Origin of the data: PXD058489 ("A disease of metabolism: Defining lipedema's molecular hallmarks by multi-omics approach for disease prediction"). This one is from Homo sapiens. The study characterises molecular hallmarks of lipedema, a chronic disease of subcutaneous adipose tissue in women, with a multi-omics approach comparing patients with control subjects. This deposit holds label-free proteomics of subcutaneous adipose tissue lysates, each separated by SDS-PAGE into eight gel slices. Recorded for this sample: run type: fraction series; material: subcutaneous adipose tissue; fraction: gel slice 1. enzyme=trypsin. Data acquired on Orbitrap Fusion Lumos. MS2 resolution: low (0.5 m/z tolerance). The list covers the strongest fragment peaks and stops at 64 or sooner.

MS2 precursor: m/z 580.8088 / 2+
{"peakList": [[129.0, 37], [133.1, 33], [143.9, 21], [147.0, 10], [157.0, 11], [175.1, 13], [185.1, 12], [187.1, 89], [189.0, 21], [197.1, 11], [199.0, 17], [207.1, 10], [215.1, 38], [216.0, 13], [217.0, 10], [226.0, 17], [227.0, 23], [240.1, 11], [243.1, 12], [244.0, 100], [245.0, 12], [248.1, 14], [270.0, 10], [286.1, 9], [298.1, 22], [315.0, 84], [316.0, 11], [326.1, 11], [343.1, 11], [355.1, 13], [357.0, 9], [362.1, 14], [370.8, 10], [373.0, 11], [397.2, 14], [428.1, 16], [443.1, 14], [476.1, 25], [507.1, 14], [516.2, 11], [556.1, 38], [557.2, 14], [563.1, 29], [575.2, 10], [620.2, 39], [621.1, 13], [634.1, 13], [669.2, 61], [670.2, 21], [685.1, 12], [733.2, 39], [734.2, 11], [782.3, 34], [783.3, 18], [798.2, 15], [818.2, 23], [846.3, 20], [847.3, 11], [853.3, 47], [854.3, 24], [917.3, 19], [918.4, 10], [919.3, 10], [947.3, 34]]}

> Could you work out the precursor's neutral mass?
First m/z − 1.00728, then × 2: 1159.603 Da.

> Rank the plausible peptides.
DQALILM(+15.99)NAR
P(correct): 99%
Also possible: none found

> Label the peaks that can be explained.
- y1-H2O+, 157.0
- y1+, 175.1
- b2-H2O+, 226.0
- b2-NH3+, 227.0
- b2+, 244.0
- b3-NH3+, 298.1
- b3+, 315.0
- y3-NH3+, 343.1
- b4+, 428.1
- y4+, 507.1
- y5+, 620.2
- y5+ isotope, 621.1
- y6+, 733.2
- y6+ isotope, 734.2
- y7+, 846.3
- y7+ isotope, 847.3
- y8+, 917.3
- y8+ isotope, 918.4

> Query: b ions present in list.
b2, b3 and b4.

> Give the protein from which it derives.
Utrophin (UTRN, P46939), residues 1709 to 1718.

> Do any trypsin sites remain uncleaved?
No, none.

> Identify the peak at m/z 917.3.
m/z 917.3 is assigned as y8+, that is, the last 8 residues (ALILMNAR), charge 1+.